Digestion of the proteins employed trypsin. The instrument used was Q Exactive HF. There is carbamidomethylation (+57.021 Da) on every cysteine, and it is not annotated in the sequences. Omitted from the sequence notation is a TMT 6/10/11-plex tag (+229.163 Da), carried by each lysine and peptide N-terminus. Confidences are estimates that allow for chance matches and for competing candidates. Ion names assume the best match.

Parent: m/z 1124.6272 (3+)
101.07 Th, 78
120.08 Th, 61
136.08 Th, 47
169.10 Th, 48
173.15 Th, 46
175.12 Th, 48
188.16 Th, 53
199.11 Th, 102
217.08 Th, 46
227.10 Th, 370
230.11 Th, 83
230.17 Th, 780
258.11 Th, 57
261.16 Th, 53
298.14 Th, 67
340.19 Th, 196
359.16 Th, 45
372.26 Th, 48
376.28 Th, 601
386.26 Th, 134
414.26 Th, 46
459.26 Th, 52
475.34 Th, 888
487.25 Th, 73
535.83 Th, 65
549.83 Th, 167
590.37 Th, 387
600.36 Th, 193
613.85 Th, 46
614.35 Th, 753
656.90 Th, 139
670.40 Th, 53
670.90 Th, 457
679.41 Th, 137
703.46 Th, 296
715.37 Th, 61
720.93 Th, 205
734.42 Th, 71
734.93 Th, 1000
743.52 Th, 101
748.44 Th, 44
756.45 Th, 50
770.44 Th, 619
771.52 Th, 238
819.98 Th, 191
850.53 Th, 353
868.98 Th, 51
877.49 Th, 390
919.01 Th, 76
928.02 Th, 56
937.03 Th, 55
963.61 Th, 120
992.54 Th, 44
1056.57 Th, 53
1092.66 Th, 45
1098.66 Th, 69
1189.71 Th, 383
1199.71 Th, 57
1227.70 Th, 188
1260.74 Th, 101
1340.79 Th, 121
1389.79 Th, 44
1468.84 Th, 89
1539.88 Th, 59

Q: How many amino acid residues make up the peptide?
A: Number of residues: 24.

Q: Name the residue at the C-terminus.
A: Lysine, i.e. K.

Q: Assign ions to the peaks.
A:
376.28	y1
475.34	y2
590.37	y3
703.46	y4
850.53	y5
963.61	y6
1092.66	y7
1189.71	y8
1260.74	y9
1389.79	y10
414.26	b2
771.52	b3
386.26	b3²⁺
1098.66	b6
549.83	b6²⁺
1227.70	b7
614.35	b7²⁺
1340.79	b8
670.90	b8²⁺
1468.84	b9
734.93	b9²⁺
1539.88	b10
770.44	b10²⁺
819.98	b11²⁺
877.49	b12²⁺
928.02	b13²⁺
1056.57	b15²⁺
868.98	b12-NH3²⁺
919.01	b13-H2O²⁺
743.52	a3
1199.71	a7
169.10	internal-AP
199.11	internal-PT
217.08	internal-DT
227.10	internal-PE
230.11	internal-TQ
258.11	internal-QE
261.16	internal-IF
298.14	internal-EAP
340.19	internal-PEI
359.16	internal-TQE
487.25	internal-PEIF
715.37	internal-PEIFLD
101.07	immonium Q
120.08	immonium F
230.17	intact tag

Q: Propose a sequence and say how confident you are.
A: PSKPTEEIQAVDTQEAPEIFLDVK [firm, 99%]

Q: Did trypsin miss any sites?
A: No.

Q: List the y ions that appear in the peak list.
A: y1, y2, y3, y4, y5, y6, y7, y8, y9 and y10.

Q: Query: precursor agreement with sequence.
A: The mass error is +3.5 ppm, as the calculated m/z is 1124.6233.

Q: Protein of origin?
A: Titin (Ttn, A2ASS6), residues 15461 to 15484.